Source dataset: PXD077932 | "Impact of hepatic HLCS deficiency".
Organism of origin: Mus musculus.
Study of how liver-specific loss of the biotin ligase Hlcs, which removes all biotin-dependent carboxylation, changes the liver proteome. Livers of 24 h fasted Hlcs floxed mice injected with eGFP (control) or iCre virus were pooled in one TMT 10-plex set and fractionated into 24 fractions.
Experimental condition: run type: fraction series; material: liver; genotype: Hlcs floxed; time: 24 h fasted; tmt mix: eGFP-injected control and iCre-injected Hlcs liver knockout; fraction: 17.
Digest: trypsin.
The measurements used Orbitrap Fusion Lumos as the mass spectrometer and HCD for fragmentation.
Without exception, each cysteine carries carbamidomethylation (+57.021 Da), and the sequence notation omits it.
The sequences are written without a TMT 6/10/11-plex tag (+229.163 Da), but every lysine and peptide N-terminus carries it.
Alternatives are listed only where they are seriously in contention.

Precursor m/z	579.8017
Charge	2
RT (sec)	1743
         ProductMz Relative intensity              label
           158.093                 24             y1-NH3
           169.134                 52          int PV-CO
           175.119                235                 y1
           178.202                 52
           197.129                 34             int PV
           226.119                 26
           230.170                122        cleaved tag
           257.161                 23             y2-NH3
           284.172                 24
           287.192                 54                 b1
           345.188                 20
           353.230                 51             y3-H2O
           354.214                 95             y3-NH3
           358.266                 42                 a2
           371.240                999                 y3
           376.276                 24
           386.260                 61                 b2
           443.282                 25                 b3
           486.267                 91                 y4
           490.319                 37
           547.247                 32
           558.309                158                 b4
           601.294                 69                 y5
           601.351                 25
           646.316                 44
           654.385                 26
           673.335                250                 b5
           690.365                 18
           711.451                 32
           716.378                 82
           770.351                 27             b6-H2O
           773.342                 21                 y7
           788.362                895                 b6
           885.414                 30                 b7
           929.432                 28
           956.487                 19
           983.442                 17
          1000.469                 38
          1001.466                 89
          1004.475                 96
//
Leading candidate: GVGDDDPVR (0.99)
Mods: only the fixed ones
Formula: C45[13C]4H80N13[15N]O18
Monoisotopic mass: 1157.5880 Da
Precursor error: +0.8 ppm
Intensity explained: 82%
Protein match: Inhibitor of Bruton tyrosine kinase (Ibtk, Q6ZPR6)
Order not shown by the fragments: none